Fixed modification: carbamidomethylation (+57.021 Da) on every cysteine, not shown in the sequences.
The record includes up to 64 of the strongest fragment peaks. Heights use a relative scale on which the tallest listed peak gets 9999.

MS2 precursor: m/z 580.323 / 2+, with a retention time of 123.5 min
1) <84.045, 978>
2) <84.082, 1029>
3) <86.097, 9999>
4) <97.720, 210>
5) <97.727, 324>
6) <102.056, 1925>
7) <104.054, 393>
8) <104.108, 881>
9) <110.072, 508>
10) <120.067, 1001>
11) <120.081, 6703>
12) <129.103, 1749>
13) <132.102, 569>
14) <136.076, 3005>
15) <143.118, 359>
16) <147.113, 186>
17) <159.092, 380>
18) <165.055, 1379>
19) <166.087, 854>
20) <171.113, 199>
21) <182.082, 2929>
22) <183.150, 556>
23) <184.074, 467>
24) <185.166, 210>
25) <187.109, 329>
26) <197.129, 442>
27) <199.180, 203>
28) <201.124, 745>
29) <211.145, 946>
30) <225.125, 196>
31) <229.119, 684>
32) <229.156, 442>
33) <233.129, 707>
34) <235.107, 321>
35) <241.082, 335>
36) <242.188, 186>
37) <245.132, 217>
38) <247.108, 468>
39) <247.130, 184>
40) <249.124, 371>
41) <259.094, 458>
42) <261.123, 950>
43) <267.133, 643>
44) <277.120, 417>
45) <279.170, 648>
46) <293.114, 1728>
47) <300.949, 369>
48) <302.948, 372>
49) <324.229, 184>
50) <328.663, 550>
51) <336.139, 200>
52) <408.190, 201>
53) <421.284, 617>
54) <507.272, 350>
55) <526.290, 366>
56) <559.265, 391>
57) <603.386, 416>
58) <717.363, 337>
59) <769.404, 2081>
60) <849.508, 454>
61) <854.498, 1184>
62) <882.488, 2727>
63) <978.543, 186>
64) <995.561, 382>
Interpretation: IPLPISVEEY
Match probability: 98%
PTMs: none
Chemical formula: C55H86N10O17
Calculated monoisotopic mass: 1158.6172 Da
Intensity explained: 41%
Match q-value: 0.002
Protein's organism: Nematostella vectensis
Precursor neutral mass: 1158.631 Da
Stretches of unproven order: I1-P2, I5-E8
Fragment assignments: Imm-E-H2O at 84.045; Imm-L/I at 86.097; Imm-E at 102.056; Imm-Y at 136.076; y1 at 182.082; a2 at 183.150; b2 at 211.145; y2-H2O at 293.114; b3 at 324.229; b4 at 421.284; int. PISVE at 526.290; b6-H2O at 603.386; b8 at 849.508; b9 at 978.543

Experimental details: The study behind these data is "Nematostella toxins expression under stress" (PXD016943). The material is from Nematostella vectensis. Proteins were subjected to digestion with trypsin. Run on Q Exactive, fragmented with HCD.